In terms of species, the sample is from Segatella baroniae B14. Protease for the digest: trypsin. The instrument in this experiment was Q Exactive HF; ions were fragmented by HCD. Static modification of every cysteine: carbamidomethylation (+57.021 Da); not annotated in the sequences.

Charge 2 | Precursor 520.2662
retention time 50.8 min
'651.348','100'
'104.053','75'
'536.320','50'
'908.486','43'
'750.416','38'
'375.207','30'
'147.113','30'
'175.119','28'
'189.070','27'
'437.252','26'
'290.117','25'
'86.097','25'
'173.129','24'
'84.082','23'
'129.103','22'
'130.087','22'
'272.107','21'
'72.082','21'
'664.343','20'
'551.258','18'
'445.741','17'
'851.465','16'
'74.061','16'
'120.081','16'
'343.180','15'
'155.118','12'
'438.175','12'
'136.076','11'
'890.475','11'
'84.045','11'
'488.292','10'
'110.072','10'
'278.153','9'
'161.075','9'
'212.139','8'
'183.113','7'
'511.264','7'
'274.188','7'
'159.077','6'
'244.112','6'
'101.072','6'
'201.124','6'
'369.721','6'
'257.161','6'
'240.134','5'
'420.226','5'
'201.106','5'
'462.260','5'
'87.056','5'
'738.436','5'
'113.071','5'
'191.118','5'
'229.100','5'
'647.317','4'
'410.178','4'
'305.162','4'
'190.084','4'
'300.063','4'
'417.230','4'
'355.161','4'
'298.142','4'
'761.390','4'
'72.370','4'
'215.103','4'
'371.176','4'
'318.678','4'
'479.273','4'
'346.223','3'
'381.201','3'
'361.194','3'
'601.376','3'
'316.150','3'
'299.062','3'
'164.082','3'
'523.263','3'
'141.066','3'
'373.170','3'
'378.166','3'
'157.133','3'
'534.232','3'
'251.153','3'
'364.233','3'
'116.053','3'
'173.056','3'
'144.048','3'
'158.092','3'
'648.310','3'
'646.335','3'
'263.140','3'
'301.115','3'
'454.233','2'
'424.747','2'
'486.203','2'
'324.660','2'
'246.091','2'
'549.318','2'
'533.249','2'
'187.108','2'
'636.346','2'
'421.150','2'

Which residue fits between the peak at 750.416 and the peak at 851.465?
Gap of 101.049 observed, consistent with residue mass 101.048 for threonine (T).

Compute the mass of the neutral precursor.
It comes to 1038.518 Da, via (m/z − 1.00728) × 2.

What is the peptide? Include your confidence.
MGTVDVYVR (prob. 0.99)

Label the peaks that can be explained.
y1 at 175.119, y2 at 274.188, y3 at 437.252, y4 at 536.320, y5 at 651.348, y6 at 750.416, y7 at 851.465, y8 at 908.486, b2 at 189.070, b3 at 290.117, y1-NH3 at 158.092, y2-NH3 at 257.161, y3-NH3 at 420.226, y7-H2O(2+) at 417.230, y8-H2O at 890.475, y8-H2O(2+) at 445.741, b3-H2O at 272.107, b4-H2O at 371.176, b5-H2O at 486.203, a2 at 161.075, precursor-H2O(2+) at 511.264, int. GT-H2O at 141.066, int. GT at 159.077, int. TV-CO at 173.129, int. TV-H2O at 183.113, int. VD-CO at 187.108, int. TV at 201.124, int. VD at 215.103, int. VY at 263.140, int. TVD-H2O at 298.142, int. TVD at 316.150, int. GTVD at 373.170, int. DVY at 378.166, imm V at 72.082, imm T at 74.061, imm M at 104.053, imm Y at 136.076

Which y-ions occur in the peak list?
y1, y2, y3, y4, y5, y6, y7 and y8.

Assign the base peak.
m/z 651.348 corresponds to y5, i.e. the last 5 residues (DVYVR), charge 1+.

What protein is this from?
Xylan 1,4-beta-xylosidase (PBR_1276, D8DTM5), residues 497 to 505.